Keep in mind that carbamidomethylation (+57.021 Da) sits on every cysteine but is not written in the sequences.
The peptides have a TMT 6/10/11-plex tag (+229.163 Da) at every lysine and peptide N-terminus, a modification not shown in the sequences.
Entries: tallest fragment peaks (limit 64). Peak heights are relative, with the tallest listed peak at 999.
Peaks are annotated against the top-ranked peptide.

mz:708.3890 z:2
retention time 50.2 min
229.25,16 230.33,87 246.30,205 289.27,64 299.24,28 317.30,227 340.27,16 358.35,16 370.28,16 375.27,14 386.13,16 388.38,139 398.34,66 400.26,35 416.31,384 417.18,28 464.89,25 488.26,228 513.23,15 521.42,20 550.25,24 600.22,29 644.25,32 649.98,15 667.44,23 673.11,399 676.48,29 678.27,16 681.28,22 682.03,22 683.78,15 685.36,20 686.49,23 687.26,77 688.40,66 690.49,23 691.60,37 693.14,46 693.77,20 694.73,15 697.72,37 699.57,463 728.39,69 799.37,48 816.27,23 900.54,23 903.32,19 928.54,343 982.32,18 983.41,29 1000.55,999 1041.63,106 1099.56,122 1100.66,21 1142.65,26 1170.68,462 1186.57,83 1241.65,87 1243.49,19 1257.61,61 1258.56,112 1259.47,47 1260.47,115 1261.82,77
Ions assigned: 246.30 y2, 289.27 a1, 317.30 b1, 375.27 y3, 388.38 a2, 398.34 b2-H2O, 416.31 b2, 417.18 b2 iso1, 488.26 y4, 550.25 y10^2, 699.57 parent-H2O^2, 728.39 b5, 900.54 a7, 928.54 b7, 1000.55 y9, 1041.63 b8, 1099.56 y10, 1100.66 y10 iso1, 1142.65 a9, 1170.68 b9, 1241.65 b10
Putative peptide: SVPSQAEIEAR
Posterior probability: 0.99
Competing matches: -
Modified residues: only the fixed ones | Calculated monoisotopic mass: 1414.7619 Da | Mass error: +1.1 ppm | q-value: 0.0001 | Protein match: Abscission/NoCut checkpoint regulator (Zfyve19, Q9DAZ9) | Position in protein: 117-127 | Taxon: Mus musculus | Measured neutral mass: 1414.763 Da | Order not shown by the fragments: P3-Q5, A6-E7

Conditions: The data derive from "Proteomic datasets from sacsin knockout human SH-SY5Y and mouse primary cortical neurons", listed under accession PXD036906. The sample was sourced from Mus musculus. Lysates acetone precipitated, reduced, alkylated, trypsin digested, TMT labelled and mixed, high pH reversed-phase fractionated into 24 concatenated fractions; nanoLC C18 on Orbitrap Fusion Lumos in SPS-MS3 mode. Protease: trypsin. Note that fragmentation was by CID. Fragment m/z values are accurate only to about 0.5.